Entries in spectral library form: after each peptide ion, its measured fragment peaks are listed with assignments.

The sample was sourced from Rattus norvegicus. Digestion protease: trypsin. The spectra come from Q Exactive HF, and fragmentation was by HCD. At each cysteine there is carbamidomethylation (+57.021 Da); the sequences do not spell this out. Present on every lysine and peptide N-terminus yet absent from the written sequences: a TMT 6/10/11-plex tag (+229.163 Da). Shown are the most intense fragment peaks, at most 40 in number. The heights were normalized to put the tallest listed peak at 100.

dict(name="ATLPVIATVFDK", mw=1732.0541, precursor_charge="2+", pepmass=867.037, ions=[(1575.932,6),(1432.881,4,"y11"),(1358.787,4),(1357.812,5,"b11"),(1327.638,6),(1266.775,4),(1218.731,21,"y9"),(1022.619,6,"y7"),(909.535,8,"y6"),(895.574,6,"b7"),(848.446,6),(845.431,6),(835.443,100),(752.333,5),(711.469,7,"b5"),(638.374,7,"y3"),(633.384,9),(559.857,5),(515.340,27,"b3"),(490.326,5),(487.348,6,"a3"),(473.333,5),(433.299,4),(407.256,4),(402.255,16,"b2"),(377.284,5),(376.276,41,"y1"),(361.213,5),(343.255,14),(315.262,6),(301.210,8,"b1"),(248.183,5),(230.171,35,"tag ion"),(217.063,19),(197.130,7),(175.119,13),(169.134,8),(136.076,7),(133.086,11),(120.081,24,"imm(F)")])
Certainty: firm

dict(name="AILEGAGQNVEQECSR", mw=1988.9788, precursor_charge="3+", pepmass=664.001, ions=[(1022.413,13),(1021.439,31,"y8"),(969.558,16,"b8"),(917.937,13),(916.455,42),(915.949,31),(915.454,17),(907.397,33,"y7"),(841.502,28,"b7"),(808.325,100,"y6"),(802.409,16),(790.312,16,"y6-H2O"),(785.463,15),(784.481,61,"b6"),(762.428,25),(713.441,79,"b5"),(679.284,45,"y5"),(657.673,15),(656.421,38,"b4"),(623.785,21),(602.294,19),(591.838,14),(577.318,17),(554.261,14),(551.225,23,"y4"),(527.377,36,"b3"),(489.264,24),(488.763,15),(422.184,21,"y3"),(414.292,26,"b2"),(376.275,31),(357.222,17),(328.714,15),(283.105,17),(230.170,59,"tag ion"),(186.122,14),(186.087,28,"internal GQ"),(175.119,21,"y1"),(102.055,13,"imm(E)"),(101.072,20,"imm(Q)")])
Certainty: firm

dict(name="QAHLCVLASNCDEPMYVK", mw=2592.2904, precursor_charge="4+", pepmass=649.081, ions=[(1122.632,9,"b8"),(1051.592,14,"b7"),(953.594,100),(938.510,13,"b6"),(895.515,9),(866.503,46,"y5"),(864.406,18,"b13^2"),(839.442,9,"b5"),(799.888,19,"b12^2"),(769.451,26,"y4"),(679.415,14,"b4"),(662.356,10,"b10^2"),(653.350,9,"b10-H2O^2"),(642.716,10),(638.410,88,"y3"),(605.334,13,"b9^2"),(596.329,21,"b9-H2O^2"),(566.326,15,"b3"),(561.819,41,"b8^2"),(546.382,15),(526.301,46,"b7^2"),(512.306,9),(475.345,73,"y2"),(469.759,54,"b6^2"),(455.761,14),(433.755,27,"y5^2"),(424.254,12),(420.224,33,"b5^2"),(392.164,11,"internal PMY"),(376.276,99,"y1"),(276.064,9,"internal CD"),(248.182,9),(230.171,27,"tag ion"),(229.101,26,"internal PM"),(201.106,34,"internal PM-CO"),(153.102,19),(136.076,29,"imm(Y)"),(133.043,14,"imm(C(cam))"),(110.072,13,"imm(H)"),(102.056,13,"imm(E)")])
Certainty: firm